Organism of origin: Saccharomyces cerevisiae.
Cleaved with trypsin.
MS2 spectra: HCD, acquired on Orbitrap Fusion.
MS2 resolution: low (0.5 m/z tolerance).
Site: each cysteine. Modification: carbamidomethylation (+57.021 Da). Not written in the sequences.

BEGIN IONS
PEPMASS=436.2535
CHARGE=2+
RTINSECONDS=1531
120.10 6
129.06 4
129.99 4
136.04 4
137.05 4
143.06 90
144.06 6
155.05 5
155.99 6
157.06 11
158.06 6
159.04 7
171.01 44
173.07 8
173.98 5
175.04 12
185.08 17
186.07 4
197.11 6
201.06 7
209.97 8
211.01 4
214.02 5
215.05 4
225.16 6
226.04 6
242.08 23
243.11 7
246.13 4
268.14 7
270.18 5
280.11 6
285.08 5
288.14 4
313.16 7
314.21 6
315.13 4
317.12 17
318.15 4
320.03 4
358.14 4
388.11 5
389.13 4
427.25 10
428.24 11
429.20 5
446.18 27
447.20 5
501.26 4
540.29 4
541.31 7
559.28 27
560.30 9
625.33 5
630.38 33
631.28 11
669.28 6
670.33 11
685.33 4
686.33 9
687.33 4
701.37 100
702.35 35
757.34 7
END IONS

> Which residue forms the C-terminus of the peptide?
It is arginine (R).

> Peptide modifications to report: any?
No, nothing to report.

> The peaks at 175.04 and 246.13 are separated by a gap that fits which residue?
Observed 71.09, residue mass 71.04, matched to alanine (A).

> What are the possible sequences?
AVAALEAAR [0.99]

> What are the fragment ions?
| m/z | ion |
|---|---|
| 143.06 | a2 |
| 157.06 | y1-18 |
| 171.01 | b2 |
| 175.04 | y1 |
| 214.02 | a3 |
| 242.08 | b3 |
| 246.13 | y2 |
| 313.16 | b4 |
| 317.12 | y3 |
| 427.25 | p-18(2+) |
| 446.18 | y4 |
| 447.20 | y4 13C |
| 541.31 | y5-18 |
| 559.28 | y5 |
| 560.30 | y5 13C |
| 630.38 | y6 |
| 631.28 | y6 13C |
| 701.37 | y7 |
| 702.35 | y7 13C |

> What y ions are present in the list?
y1, y2, y3, y4, y5, y6 and y7.

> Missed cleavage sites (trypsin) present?
No, none.

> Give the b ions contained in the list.
b2, b3 and b4.